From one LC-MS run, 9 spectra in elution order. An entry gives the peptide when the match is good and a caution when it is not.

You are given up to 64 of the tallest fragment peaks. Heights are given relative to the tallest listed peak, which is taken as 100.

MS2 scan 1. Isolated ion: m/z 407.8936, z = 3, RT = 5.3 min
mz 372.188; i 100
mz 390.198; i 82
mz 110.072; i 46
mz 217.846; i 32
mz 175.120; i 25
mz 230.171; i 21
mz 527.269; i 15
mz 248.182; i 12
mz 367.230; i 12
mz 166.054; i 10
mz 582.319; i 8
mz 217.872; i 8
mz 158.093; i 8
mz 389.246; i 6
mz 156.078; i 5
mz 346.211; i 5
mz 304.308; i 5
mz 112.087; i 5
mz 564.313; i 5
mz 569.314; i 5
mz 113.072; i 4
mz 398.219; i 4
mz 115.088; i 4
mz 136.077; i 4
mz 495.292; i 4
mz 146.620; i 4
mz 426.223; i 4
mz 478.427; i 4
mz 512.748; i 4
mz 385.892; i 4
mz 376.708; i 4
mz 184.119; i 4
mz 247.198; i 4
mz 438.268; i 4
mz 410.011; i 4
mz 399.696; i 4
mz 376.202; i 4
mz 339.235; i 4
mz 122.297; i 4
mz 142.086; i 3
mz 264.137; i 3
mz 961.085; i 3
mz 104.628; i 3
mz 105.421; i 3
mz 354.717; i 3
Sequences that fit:
  [TMT6plex]-HAGSLTNHR (fairly high)
Error: +1.0 ppm
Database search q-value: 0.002
Organism: Rattus norvegicus
Neutral mass: 1220.659 Da
Peak annotations:
110.07 → Imm-H
175.12 → y1
230.17 → intact tag
527.27 → y4
367.23 → b1
582.32 → b4
158.09 → y1-NH3
112.09 → Imm-R-NH3
564.31 → b4-H2O
495.29 → b3
426.22 → y3
184.12 → b1^2+
438.27 → b2
339.24 → a1
264.14 → y4^2+

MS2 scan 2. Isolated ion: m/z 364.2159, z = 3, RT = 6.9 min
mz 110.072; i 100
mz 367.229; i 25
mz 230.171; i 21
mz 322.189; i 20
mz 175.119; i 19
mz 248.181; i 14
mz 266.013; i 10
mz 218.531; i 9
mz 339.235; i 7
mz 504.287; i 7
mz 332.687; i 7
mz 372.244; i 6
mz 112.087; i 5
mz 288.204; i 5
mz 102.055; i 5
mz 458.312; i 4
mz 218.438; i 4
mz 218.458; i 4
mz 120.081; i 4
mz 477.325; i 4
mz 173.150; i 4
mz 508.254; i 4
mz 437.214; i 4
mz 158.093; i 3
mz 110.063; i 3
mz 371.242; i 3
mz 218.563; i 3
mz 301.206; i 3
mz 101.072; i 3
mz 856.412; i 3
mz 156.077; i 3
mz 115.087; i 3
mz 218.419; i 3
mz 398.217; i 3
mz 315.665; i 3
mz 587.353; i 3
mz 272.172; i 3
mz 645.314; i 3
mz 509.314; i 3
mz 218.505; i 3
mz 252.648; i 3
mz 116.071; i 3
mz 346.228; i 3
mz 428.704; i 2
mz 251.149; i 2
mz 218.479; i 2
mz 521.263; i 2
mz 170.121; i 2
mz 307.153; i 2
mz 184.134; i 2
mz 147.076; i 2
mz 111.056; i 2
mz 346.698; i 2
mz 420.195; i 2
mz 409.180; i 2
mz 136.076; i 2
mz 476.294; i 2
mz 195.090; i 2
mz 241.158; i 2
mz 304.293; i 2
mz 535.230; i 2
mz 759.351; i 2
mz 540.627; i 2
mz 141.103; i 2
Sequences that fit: unassigned
Neutral mass: 1089.626 Da

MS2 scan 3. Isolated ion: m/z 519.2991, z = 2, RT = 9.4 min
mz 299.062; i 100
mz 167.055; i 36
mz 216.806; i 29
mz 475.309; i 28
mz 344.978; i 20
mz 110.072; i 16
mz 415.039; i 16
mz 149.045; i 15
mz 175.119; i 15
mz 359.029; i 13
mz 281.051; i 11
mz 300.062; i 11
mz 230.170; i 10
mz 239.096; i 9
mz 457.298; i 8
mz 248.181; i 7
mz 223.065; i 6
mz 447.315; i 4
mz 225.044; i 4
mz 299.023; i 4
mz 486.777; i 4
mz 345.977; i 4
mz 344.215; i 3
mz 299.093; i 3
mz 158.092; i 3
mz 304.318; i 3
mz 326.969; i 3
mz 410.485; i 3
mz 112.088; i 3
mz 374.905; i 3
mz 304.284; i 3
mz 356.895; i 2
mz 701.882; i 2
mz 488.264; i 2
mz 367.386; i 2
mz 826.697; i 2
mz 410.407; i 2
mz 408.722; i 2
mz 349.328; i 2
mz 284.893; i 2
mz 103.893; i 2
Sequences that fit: unidentified
Neutral mass: 1036.584 Da

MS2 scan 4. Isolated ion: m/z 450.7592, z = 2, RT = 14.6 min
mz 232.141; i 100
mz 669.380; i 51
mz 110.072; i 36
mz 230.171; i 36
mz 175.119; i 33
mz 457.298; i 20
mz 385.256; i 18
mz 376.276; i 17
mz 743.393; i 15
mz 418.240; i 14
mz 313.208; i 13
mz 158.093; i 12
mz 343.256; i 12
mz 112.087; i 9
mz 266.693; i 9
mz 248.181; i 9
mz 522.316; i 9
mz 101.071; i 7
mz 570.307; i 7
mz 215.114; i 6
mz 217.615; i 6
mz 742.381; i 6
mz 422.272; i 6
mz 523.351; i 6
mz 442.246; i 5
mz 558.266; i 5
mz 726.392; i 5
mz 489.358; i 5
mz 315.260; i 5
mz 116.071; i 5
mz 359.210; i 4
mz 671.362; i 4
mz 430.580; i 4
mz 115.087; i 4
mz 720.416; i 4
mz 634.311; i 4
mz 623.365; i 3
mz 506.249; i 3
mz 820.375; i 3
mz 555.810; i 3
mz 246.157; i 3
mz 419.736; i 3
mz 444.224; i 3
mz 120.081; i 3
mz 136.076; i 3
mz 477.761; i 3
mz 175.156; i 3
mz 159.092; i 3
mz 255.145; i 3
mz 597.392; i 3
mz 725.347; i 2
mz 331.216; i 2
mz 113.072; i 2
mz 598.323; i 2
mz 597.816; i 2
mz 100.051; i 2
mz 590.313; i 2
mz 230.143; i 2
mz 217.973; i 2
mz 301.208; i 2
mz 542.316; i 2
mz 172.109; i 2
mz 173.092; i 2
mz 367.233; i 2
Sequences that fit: no peptide assigned
Neutral mass: 899.504 Da

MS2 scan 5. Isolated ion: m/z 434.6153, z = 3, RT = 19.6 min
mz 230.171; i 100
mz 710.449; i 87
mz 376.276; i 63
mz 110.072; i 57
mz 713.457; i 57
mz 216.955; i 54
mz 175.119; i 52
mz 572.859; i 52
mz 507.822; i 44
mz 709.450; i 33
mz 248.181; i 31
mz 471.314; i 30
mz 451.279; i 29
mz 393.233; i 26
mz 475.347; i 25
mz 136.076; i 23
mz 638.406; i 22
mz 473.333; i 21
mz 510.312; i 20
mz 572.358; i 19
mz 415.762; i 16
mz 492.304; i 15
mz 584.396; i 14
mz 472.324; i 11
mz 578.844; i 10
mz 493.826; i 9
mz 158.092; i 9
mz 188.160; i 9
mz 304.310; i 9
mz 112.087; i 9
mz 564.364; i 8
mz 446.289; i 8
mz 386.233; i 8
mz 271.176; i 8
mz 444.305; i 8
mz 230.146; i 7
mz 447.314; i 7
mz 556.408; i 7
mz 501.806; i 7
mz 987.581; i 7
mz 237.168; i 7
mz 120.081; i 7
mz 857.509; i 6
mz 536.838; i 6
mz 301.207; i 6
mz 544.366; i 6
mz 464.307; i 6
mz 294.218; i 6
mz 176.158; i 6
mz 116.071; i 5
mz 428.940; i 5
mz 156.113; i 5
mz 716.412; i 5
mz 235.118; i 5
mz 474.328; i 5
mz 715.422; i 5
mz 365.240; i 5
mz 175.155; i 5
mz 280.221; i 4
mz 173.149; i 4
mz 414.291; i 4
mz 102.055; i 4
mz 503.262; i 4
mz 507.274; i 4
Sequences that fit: no confident match
Neutral mass: 1300.824 Da

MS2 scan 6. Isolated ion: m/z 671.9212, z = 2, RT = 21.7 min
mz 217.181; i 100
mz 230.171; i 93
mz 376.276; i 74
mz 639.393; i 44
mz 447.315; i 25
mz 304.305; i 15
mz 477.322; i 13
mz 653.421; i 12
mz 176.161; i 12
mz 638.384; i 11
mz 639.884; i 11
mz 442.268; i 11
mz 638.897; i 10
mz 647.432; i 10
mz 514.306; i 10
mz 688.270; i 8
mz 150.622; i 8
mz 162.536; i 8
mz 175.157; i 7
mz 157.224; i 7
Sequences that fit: no confident match
Neutral mass: 1341.828 Da

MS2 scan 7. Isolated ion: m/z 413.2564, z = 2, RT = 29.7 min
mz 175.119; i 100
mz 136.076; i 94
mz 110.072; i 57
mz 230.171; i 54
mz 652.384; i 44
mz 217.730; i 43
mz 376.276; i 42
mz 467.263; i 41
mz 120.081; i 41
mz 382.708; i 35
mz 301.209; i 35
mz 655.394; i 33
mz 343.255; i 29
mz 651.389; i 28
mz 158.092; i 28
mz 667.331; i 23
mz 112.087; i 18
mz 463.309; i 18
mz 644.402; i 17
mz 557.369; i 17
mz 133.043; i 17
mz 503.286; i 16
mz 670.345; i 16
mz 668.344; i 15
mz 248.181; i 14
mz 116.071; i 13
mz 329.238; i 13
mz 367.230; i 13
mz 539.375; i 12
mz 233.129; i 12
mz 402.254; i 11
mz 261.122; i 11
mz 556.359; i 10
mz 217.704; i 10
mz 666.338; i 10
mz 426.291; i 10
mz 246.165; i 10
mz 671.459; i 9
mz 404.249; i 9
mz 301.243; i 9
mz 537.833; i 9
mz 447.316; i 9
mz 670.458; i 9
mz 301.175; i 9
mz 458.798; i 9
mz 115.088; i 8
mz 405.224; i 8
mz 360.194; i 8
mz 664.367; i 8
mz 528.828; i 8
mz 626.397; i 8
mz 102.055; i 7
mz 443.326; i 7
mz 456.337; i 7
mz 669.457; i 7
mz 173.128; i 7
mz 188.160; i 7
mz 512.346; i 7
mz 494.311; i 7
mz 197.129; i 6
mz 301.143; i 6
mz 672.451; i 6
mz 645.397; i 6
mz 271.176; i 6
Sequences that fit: no reliable match
Neutral mass: 824.498 Da

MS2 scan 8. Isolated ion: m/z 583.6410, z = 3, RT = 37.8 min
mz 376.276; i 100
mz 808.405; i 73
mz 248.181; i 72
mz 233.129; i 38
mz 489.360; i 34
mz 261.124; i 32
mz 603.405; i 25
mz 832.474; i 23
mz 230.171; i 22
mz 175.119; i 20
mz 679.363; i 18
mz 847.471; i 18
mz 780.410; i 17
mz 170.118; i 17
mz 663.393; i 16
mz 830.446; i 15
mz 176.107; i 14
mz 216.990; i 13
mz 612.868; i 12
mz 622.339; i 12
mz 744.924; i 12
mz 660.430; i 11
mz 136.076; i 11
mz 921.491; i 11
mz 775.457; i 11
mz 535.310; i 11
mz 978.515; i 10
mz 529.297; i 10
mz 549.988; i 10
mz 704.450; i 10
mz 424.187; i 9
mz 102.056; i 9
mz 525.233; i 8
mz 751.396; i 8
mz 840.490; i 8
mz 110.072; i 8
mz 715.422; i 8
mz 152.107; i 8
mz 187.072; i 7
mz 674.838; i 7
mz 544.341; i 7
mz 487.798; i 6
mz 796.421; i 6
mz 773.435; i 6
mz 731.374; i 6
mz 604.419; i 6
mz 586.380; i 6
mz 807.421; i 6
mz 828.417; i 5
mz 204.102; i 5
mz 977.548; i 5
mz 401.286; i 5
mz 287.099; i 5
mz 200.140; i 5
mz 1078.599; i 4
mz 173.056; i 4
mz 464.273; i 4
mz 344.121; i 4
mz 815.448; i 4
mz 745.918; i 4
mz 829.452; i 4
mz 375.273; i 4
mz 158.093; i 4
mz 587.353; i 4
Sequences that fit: unknown
Neutral mass: 1747.901 Da

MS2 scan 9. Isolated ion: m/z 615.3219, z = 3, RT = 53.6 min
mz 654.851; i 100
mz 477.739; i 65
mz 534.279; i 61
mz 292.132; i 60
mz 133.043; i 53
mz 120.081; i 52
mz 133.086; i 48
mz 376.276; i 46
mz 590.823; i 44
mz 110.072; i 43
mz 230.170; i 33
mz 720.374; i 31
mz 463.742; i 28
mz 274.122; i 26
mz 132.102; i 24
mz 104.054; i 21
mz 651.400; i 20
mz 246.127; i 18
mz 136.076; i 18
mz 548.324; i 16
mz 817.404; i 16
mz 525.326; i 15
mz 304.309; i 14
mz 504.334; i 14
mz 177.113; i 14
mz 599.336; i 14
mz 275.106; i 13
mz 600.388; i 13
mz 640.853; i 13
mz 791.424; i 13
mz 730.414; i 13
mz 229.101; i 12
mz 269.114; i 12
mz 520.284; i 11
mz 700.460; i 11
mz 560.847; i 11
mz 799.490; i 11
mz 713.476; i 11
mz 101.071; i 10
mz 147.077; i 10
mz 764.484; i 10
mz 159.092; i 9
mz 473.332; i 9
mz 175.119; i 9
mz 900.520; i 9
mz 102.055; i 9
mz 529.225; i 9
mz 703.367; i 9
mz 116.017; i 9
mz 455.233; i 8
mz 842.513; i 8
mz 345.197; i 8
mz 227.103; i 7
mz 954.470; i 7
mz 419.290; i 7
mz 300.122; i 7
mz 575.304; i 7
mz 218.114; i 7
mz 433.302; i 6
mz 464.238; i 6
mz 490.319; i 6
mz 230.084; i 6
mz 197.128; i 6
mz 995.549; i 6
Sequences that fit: none found
Neutral mass: 1842.944 Da

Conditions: The sample was obtained from Rattus norvegicus. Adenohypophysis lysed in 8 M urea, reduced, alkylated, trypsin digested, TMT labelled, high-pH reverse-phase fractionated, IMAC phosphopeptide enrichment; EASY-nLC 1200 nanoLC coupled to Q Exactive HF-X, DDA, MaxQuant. Conditions of this sample: material: adenohypophysis; multiplexed conditions: negative control and GnRH (gonadorelin) treated. Proteins were cut into peptides with trypsin. Fragmentation method: HCD.